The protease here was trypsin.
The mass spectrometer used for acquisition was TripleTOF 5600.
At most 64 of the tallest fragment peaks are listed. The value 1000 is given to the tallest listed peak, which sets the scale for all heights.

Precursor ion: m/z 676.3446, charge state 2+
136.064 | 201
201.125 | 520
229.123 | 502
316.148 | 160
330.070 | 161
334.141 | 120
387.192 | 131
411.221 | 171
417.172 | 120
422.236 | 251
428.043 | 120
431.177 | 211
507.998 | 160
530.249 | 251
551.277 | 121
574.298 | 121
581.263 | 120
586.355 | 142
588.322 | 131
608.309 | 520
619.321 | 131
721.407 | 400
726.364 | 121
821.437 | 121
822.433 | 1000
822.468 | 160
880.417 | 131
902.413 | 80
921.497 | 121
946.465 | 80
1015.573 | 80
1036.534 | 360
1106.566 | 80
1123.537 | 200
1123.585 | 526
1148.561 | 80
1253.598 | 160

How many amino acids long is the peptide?
Its length is 13 residues.

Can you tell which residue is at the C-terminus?
K (lysine).

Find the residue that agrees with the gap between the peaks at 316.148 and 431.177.
Spacing 115.029 -> aspartate (D), residue mass 115.027.

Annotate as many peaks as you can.
201.125 = a2 | 316.148 = b3 | 334.141 = internal-GQ(+0.98)F | 422.236 = y4 | 431.177 = b4 | 530.249 = b5 | 551.277 = y5 | 608.309 = y6 | 726.364 = b7-H2O | 822.433 = y8 | 921.497 = y9 | 1036.534 = y10 | 1123.585 = y11 | 1148.561 = b11

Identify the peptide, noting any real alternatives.
1) DLSDVTLGQ(+0.98)FAGK, 0.98

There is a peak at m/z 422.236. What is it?
m/z 422.236, ion y4, the last 4 residues (FAGK), charge 1+.